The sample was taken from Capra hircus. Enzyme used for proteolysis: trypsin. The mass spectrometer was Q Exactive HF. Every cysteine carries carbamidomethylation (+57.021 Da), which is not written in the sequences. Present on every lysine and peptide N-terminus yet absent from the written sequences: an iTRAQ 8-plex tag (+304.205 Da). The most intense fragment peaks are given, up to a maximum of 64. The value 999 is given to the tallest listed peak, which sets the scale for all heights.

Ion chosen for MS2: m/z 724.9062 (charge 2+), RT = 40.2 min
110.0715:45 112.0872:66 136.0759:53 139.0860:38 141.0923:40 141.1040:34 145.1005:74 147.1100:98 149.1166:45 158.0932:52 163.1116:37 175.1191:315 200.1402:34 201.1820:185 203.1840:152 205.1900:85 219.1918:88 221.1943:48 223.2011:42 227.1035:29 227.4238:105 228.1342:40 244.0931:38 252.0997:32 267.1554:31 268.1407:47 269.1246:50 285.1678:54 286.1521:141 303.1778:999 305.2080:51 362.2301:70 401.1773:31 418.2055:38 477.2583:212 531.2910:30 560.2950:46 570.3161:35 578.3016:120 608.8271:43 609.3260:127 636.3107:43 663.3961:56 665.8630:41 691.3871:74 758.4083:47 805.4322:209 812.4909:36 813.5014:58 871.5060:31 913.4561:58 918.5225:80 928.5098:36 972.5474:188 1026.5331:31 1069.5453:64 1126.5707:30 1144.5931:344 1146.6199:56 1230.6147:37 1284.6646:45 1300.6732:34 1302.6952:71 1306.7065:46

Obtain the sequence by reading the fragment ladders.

A precursor at m/z 724.9062 with charge 2+ means a neutral mass of 1447.798 Da.

y-ion ladder, read starting at the C-terminus, from H2O plus a proton (19.018):
y1 175.1191: +156.1013 = R
y2 303.1778: +128.0587 = Q
y3 418.2055: +115.0277 = D
y4 531.2910: +113.0855 = L/I
y6 758.4083: +227.1173 = a gap that may be L/I + N, or Q + V (this step gives no order)
y7 871.5060: +113.0977 = L/I
y8 972.5474: +101.0414 = T
Delta (MH+ - last y): 476.26 = a gap that may be D + G, after taking off the terminal +304.21 (this step gives no order)

From the N-terminus, the b series, with one proton (1.007) as its origin:
b1 362.2301: +361.2228 = G with the terminal +304.21
b2 477.2583: +115.0282 = D
b3 578.3016: +101.0433 = T
b4 691.3871: +113.0855 = L/I
b5 805.4322: +114.0451 = N
b6 918.5225: +113.0903 = L/I
b8 1146.6199: +228.0974 = a gap that may be D + L/I, or E + V, or M + P, or N + N (this step gives no order)
Last b ion to MH+ minus water: 284.17 = a gap that may be Q + R (this step gives no order)

We match the spectrum to GDTINLLDQR, calculated mass 1447.794 Da. The masses do not tell L from I, so that choice is not read from the ladders.

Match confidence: secure
Annotated peaks:
immonium R-NH3	112.09
y1-NH3	158.09
y1	175.12
internal-IN-CO	200.14
internal-IN	228.13
internal-DQ	244.09
y2-H2O	285.17
y2-NH3	286.15
y2	303.18
b1	362.23
y3-NH3	401.18
y3	418.21
b2	477.26
y4	531.29
b3-H2O	560.30
b3	578.30
a4	663.40
b4	691.39
y6	758.41
b5	805.43
y7	871.51
b6	918.52
y8	972.55
y9-H2O	1069.55
b8	1146.62